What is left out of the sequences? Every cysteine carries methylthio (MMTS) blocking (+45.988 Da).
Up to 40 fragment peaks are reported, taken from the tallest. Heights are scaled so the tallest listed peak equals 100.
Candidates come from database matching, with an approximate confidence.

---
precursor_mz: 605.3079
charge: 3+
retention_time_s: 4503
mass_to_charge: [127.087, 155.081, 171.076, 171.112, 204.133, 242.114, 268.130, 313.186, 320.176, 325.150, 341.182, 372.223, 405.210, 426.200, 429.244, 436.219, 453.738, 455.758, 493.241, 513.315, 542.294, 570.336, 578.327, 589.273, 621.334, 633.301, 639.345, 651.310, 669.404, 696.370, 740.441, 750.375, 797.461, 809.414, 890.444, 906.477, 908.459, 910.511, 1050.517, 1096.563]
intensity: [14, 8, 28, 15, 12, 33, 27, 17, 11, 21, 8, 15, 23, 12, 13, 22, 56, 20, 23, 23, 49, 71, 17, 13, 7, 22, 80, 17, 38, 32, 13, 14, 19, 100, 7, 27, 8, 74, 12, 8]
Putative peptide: TGPPGPSGISGPP[Oxidation]GPP[Oxidation]GPAGK (confidence 90%)
Error: +0.7 ppm
Matched intensity: 65%
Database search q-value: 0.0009
Source protein: Collagen alpha-2(I) chain (COL1A2, P08123)
Position in protein: 795-815
Order not fixed by the main ion series: T1-G8, S10-G11, P18-A19, G20-K21
Labelled peaks: y2 +GK = 204.133; y4 +PA = 372.223; y5 +G = 429.244; y6 +P[Oxidation] = 542.294; y7 +P = 639.345; y7 2+ = 320.176; y8 +G = 696.370; y9 +P[Oxidation] = 809.414; y9 2+ = 405.210; y10 +P = 906.477; y10 2+ = 453.738; y12 +SG = 1050.517; b8 = 651.310; b8-H2O = 633.301; b11-H2O = 890.444; int. GP-CO = 127.087; int. GP = 155.081; int. P[Oxidation]G = 171.076; int. GI = 171.112; int. GPS = 242.114; int. GPP[Oxidation] = 268.130; int. GPP[Oxidation]G = 325.150; int. PPGPS = 436.219; int. PPGPSG = 493.241

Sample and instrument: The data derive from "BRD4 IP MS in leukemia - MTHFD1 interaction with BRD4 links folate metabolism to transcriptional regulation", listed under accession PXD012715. The origin of the sample is Homo sapiens. Recorded for this sample: material: nuclear extract of leukemia cells; treatment: IgG control pull-down; extract: BRD4 immunopurification, on-bead digest. Digest: trypsin. Recorded with HCD fragmentation (instrument: Q Exactive).